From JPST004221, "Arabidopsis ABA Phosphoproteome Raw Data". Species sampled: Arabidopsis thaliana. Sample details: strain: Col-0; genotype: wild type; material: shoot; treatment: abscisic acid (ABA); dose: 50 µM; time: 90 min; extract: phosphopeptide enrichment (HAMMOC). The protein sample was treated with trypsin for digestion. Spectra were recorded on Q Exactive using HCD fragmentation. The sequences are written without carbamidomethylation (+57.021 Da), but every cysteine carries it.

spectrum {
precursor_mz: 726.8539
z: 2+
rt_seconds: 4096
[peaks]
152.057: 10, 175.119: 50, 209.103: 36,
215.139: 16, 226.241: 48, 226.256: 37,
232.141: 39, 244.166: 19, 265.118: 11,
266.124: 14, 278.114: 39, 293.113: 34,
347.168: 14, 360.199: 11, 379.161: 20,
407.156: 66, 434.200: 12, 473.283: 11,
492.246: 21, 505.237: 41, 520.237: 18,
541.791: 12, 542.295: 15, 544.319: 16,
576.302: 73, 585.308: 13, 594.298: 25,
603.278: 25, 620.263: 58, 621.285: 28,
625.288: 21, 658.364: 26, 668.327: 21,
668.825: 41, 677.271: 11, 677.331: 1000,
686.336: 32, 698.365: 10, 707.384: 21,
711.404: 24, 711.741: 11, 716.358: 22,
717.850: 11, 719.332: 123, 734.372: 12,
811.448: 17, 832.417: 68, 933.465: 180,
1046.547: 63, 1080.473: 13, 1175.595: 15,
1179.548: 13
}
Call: GGYEITIVDASN[+0.9840]GR
Posterior probability: 0.99
Close rivals: n/a
Neutral mass: 1451.693 Da
Order taken from the database: G1-Y3
Assigned peaks: y1 +R at 175.12; y2 +G at 232.14; y3 +N[+0.9840] at 347.17; y4 +S at 434.20; y5 +A at 505.24; y6 +D at 620.26; y7 +V at 719.33; y8 +I at 832.42; y9 +T at 933.47; y10 +I at 1046.55; y11 +E at 1175.60; b3 +GGY at 278.11; b4 +E at 407.16; b5 +I at 520.24; b6 +T at 621.29; b7 +I at 734.37; b6-H2O at 603.28; b7-H2O at 716.36; a4 at 379.16; a5 at 492.25; parent-H2O^2+ at 717.85